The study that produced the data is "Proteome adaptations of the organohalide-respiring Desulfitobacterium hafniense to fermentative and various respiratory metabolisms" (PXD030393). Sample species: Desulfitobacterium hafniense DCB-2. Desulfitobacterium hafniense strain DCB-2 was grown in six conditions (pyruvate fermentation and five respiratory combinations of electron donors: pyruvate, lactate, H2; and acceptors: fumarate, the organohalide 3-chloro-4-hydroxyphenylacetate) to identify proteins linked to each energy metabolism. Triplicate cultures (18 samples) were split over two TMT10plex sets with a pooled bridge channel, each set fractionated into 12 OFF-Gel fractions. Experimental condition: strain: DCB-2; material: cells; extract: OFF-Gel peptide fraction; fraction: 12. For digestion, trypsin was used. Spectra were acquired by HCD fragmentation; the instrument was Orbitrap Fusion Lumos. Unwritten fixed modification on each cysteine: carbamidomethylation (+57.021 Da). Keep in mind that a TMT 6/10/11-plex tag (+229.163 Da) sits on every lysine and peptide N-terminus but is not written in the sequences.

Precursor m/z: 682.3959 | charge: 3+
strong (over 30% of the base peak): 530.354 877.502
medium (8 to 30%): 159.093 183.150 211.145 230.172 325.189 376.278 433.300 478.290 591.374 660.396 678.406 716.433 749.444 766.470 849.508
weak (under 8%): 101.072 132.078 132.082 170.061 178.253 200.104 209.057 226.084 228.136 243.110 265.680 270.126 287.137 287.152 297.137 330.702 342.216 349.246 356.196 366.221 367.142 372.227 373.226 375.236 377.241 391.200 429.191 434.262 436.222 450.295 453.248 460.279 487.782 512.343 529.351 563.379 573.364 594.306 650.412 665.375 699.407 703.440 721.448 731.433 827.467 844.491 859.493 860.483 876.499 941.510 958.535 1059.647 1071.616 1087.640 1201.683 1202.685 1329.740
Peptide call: FTLSAQPLNQWPGK
Match probability: 99%
Modified residues: only the fixed ones | Theoretical neutral mass: 2044.1511 Da | Precursor mass error: +7.2 ppm | Matched intensity: 87% | Bonds covered: 13 of 13 | Source protein: Putative zinc-finger domain-containing protein (Dhaf_3163, B8G1D3) | Position in protein: 352-365 | Neutral mass: 2044.166 Da
Peak identities:
y1 376.278
y2 433.300
y3 530.354
y3^2+ 265.680
y4 716.433
y5 844.491
y6 958.535
y7 1071.616
b1 377.241
b2 478.290
b3 591.374
b4 678.406
b5 749.444
b6 877.502
b8 1087.640
b9 1201.683
b10 1329.740
y3-18 512.343
y4-17 699.407
y5-17 827.467
y6-17 941.510
b2-18 460.279
b3-18 573.364
b4-18 660.396
b5-18 731.433
b6-18 859.493
b6-17 860.483
a1 349.246
a2 450.295
a3 563.379
a4 650.412
a5 721.448
a6 849.508
a8 1059.647
internal PL-28 183.150
internal AQ 200.104
internal PL 211.145
internal LN 228.136
internal NQ 243.110
internal SAQ 287.137
internal PLN 325.189
internal LNQ 356.196
internal NQW 429.191
internal QPLN 453.248
immonium Q 101.072
immonium W 159.093
tag ion 230.172
b9 isotope 1202.685